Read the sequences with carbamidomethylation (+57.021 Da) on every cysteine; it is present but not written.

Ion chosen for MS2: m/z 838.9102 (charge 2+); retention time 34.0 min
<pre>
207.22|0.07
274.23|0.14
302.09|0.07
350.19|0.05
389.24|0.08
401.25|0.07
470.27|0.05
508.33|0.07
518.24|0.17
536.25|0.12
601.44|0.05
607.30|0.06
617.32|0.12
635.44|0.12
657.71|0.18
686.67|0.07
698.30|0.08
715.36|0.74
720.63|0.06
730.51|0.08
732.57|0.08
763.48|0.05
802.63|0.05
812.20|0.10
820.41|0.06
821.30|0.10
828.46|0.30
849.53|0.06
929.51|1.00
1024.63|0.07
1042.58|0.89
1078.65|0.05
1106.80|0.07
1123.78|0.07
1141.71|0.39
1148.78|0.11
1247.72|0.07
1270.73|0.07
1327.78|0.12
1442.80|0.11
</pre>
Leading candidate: SFDGEVITLPNDDVR (almost certain, 99%)
Mods: none; Chemical formula: C72H113N19O27; Monoisotopic mass: 1675.8053 Da; Backbone bonds with an ion: 8 of 14; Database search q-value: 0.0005; Measured neutral mass: 1675.806 Da; Order not fixed by the main ion series: S1-F2, G4-E5, P10-D13, V14-R15
Ion assignments: a2 (207.22); y2 (274.23); b3 (350.19); y3 or b4-H2O (389.24); a5 (508.33); b5-H2O (518.24); b5 (536.25); y5-NH3 (601.44); a6 (607.30); b6-H2O (617.32); b6 (635.44); y6-NH3 (698.30); y6 (715.36); b7-H2O (730.51); y7 (828.46); b8 (849.53); y8 (929.51); y9-H2O (1024.63); y9 (1042.58); y10-H2O (1123.78); y10 (1141.71); y12 (1327.78); y13 (1442.80)

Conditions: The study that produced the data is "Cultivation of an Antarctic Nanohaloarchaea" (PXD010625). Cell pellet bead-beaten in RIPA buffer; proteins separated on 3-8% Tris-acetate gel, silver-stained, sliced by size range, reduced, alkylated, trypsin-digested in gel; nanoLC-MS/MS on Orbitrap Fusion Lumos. The sample: run type: fraction series; organism: Candidatus Nanohaloarchaeum antarcticus with Halorubrum lacusprofundi (enrichment co-culture); material: cells (whole cell protein extract); extract: SDS-PAGE gel slice, in-gel trypsin digest; fraction: gel slice 175-315 kDa. The enzyme used for digestion was trypsin. Recorded on Orbitrap Fusion Lumos. Fragments were measured at unit resolution, so match them within 0.5 m/z.